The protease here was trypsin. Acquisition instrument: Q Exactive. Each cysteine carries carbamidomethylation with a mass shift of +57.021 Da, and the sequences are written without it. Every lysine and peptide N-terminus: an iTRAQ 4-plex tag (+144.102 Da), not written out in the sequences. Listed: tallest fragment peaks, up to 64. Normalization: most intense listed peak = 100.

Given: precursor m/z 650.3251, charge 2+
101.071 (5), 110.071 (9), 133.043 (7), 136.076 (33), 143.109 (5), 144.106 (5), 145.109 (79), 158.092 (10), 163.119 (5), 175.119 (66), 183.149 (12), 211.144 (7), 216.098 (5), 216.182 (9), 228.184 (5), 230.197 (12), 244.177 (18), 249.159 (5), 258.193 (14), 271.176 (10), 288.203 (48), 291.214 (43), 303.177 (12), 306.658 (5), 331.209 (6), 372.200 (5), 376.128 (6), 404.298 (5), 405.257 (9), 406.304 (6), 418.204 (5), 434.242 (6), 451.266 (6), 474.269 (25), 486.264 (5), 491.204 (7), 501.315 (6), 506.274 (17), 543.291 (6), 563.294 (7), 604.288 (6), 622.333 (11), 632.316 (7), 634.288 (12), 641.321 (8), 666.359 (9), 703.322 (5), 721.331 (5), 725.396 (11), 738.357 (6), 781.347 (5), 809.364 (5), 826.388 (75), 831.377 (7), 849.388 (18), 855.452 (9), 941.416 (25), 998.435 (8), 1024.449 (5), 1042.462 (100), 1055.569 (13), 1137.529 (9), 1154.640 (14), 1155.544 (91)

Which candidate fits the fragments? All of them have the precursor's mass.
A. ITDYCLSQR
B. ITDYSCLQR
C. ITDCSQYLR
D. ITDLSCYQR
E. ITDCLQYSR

The answer is ITDCSQYLR, option C.

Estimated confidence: high
Annotated peaks: y1 at 175.12 | y2 at 288.20 | y3 at 451.27 | y5 at 666.36 | y6 at 826.39 | y7 at 941.42 | y8 at 1042.46 | b1 at 258.19 | b3 at 474.27 | b5 at 721.33 | b6 at 849.39 | y1-NH3 at 158.09 | y2-NH3 at 271.18 | y3-NH3 at 434.24 | y6-NH3 at 809.36 | y8-H2O at 1024.45 | b5-H2O at 703.32 | b6-H2O at 831.38 | a1 at 230.20 | precursor-H2O²⁺ at 641.32 | internal SQ at 216.10 | internal CSQ at 376.13 | imm. Q at 101.07 | imm. C(cam) at 133.04 | imm. Y at 136.08 | whole tag at 145.11